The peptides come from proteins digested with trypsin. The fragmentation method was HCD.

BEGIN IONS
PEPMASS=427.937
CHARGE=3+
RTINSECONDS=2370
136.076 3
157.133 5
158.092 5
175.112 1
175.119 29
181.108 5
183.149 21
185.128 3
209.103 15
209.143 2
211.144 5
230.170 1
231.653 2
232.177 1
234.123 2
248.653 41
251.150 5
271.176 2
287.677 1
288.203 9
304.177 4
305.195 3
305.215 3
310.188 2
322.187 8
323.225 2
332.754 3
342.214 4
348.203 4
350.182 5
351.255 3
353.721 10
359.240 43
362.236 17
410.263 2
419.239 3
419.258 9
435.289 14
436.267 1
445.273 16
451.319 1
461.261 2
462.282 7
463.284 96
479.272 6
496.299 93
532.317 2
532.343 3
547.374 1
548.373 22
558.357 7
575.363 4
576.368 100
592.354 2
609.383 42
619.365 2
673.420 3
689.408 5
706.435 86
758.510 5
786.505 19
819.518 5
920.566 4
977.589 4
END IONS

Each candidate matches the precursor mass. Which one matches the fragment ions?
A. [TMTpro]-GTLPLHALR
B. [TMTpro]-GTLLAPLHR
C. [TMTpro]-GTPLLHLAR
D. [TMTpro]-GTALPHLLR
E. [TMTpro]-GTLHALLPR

A: [TMTpro]-GTLPLHALR. Totals of matched b and y ions: 18 for A, 9 for B, 14 for C, 7 for D and 9 for E.

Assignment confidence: 99%
Fragment assignments: 157.133 [int. AL-CO], 158.092 [y1-NH3], 175.119 [y1], 181.108 [int. HA-CO], 183.149 [int. LP-CO], 185.128 [int. AL], 209.103 [int. HA], 211.144 [int. LP], 248.653 [y4 2+], 251.150 [int. LH], 271.176 [y2-NH3], 288.203 [y2], 305.195 [y5 2+], 305.215 [intact tag], 322.187 [int. LHA], 342.214 [y3-NH3], 348.203 [int. PLH], 353.721 [y6 2+], 359.240 [y3], 362.236 [b1], 410.263 [y7 2+], 419.239 [int. PLHA], 435.289 [a2], 445.273 [b2-H2O], 462.282 [b6 2+], 463.284 [b2], 479.272 [y4-NH3], 496.299 [y4], 548.373 [a3], 558.357 [b3-H2O], 576.368 [b3], 592.354 [y5-NH3], 609.383 [y5], 673.420 [b4], 689.408 [y6-NH3], 706.435 [y6], 758.510 [a5], 786.505 [b5], 819.518 [y7], 920.566 [y8]